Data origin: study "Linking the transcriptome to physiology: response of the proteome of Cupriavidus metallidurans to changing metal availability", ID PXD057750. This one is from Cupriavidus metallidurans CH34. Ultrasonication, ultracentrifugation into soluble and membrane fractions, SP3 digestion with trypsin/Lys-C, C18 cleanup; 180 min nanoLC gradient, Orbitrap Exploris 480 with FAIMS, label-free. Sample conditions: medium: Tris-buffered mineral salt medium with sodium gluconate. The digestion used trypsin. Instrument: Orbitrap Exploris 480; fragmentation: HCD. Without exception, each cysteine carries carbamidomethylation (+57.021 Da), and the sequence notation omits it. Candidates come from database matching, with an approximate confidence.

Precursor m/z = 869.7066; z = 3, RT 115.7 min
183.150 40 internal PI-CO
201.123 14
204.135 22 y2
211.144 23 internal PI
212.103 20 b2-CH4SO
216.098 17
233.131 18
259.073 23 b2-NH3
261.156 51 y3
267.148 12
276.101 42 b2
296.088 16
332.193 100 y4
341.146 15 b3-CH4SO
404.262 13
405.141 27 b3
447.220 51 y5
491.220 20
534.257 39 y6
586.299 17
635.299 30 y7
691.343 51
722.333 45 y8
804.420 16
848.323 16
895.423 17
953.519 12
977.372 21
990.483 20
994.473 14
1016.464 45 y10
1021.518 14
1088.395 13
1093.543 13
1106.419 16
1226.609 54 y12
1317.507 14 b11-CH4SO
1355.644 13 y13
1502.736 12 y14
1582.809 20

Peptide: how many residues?
It contains 23 residues.

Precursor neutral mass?
It is 2606.098 Da, since (m/z − 1.00728) × 3 gives that value.

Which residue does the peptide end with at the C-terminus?
K, lysine.

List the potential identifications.
1. M(ox)QEEGDFDHFEPIFFSTSN(deam)AGGK (0.99)

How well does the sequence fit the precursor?
Theory gives m/z 869.7042; the error is then +2.8 ppm.